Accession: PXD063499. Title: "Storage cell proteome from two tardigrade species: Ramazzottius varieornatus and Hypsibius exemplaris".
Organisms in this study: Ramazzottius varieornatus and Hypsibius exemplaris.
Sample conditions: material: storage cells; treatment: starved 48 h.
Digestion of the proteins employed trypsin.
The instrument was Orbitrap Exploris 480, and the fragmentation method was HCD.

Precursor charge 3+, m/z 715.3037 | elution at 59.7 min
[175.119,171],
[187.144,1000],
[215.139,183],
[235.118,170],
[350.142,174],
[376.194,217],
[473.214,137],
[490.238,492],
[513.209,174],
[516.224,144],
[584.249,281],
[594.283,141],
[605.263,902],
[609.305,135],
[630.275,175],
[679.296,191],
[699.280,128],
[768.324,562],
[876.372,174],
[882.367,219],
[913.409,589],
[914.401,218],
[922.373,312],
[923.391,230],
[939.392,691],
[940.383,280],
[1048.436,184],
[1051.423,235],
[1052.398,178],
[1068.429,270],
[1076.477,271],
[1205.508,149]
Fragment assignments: 175.119 -> y(1), 187.144 -> a(2), 215.139 -> b(2), 235.118 -> internal PH, 376.194 -> y(3), 473.214 -> y(4)-NH3, 490.238 -> y(4), 513.209 -> internal PHDY, 584.249 -> internal PHDYA, 605.263 -> y(5), 679.296 -> b(6), 768.324 -> y(6), 882.367 -> y(7), 913.409 -> b(8), 922.373 -> y(8)-NH3, 939.392 -> y(8), 1051.423 -> y(9)-NH3, 1068.429 -> y(9), 1076.477 -> b(9), 1205.508 -> b(10)
ID: TLDPHDYAYEGNYDNSNR
Conf.: 0.99
Close rivals: none
Modified residues: none | Chemical formula: C91H126N26O35 | Monoisotopic mass: 2142.8879 Da | Error: +0.6 ppm | Matched intensity: 77% | From protein: Glycogen debranching enzyme (RvY_02714-1, A0A1D1UKN9) | Protein positions: 1419-1436